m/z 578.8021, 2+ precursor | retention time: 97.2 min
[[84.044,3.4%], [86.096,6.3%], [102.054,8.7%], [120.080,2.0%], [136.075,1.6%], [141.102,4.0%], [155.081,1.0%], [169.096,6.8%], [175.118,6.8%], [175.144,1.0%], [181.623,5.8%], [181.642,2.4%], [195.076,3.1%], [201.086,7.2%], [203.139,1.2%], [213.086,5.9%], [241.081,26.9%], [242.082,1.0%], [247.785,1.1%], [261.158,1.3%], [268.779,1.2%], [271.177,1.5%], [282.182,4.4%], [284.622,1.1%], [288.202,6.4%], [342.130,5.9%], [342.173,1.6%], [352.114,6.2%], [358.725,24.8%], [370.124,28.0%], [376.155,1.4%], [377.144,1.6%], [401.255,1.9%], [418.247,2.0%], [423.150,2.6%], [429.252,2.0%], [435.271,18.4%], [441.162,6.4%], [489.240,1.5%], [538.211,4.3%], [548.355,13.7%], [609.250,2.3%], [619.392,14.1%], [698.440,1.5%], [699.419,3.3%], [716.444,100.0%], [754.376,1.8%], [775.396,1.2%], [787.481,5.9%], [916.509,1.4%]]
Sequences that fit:
* (-17.03)-QEEAPALFLR: 0.99
Mass error: -2.4 ppm
Bonds covered: 8 of 9
Neutral mass: 1155.590 Da
Residues whose order the peaks leave open: Q1-E2
What each peak is: {"y1+ +R": 175.118, "y2+ +L": 288.202, "y3+ +F": 435.271, "y4+ +L": 548.355, "y5+ +A": 619.392, "y6+ +P": 716.444, "y6++": 358.725, "y7+ +A": 787.481, "b2+ +(-17.03)-QE": 241.081, "b3+ +E": 370.124, "b4+ +A": 441.162, "b5+ +P": 538.211, "b6+ +A": 609.250, "y2-NH3+": 271.177, "y3-NH3+": 418.247, "y6-NH3+": 699.419, "b3-H2O+": 352.114, "b4-H2O+": 423.150, "a1+": 84.044, "a2+": 213.086, "a3+": 342.130, "AP-CO internal": 141.102, "AP internal": 169.096, "EA internal": 201.086, "LF internal": 261.158, "PAL internal": 282.182, "PALF internal": 429.252, "imm. L/I": 86.096, "imm. E": 102.054, "imm. F": 120.080, "b2+ M+1": 242.082}

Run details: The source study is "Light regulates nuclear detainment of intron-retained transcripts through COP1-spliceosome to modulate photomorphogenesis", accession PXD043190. The sample comes from Arabidopsis thaliana. The sample: genotype: DCS2 overexpression (YFP tag); treatment: immunoprecipitation bait DCS2 (YFP tag). The peptides result from digestion with trypsin. Mass spectrometer: Orbitrap Fusion. Fragmentation method: HCD.